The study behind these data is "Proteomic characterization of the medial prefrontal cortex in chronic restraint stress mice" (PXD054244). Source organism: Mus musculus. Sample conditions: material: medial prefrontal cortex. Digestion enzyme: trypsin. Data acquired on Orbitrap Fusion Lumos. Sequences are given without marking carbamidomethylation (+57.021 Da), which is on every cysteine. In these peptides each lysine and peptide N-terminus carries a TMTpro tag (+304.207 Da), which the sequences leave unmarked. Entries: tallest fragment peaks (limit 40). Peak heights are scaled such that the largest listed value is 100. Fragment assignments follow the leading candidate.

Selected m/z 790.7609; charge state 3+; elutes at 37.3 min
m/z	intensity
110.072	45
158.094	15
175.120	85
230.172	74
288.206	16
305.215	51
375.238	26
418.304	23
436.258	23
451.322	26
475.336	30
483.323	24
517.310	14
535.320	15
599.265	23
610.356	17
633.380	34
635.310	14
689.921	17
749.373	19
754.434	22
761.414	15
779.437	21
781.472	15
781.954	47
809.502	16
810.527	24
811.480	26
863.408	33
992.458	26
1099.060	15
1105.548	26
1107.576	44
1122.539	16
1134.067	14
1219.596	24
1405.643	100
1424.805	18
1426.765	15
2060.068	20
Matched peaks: y1-NH3 = 158.09, y1 = 175.12, y2 = 288.21, y3 = 375.24, b1 = 418.30, b3^2 = 483.32, b6^2 = 633.38, y5 = 635.31, b7^2 = 689.92, y6 = 749.37, b8^2 = 754.43, b9^2 = 811.48, y7 = 863.41, y8 = 992.46, y9 = 1105.55, y10 = 1219.60, y12 = 1405.64
Suggested sequence: LKDGENLENNMESLR
Match confidence: very strong
Modified residues: only the fixed ones | Elemental formula: C87[13C]14H170N24[15N]4O34S | Monoisotopic mass: 2369.2506 Da | Mass error: +4.3 ppm | Bond coverage: 11 of 14 | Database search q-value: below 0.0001 | From protein: Ras GTPase-activating protein 3 (Rasa3, Q60790) | Protein positions: 417-431 | Protein's organism: Mus musculus | Order not fixed by the main ion series: K2-D3, G4-E5, M11-E12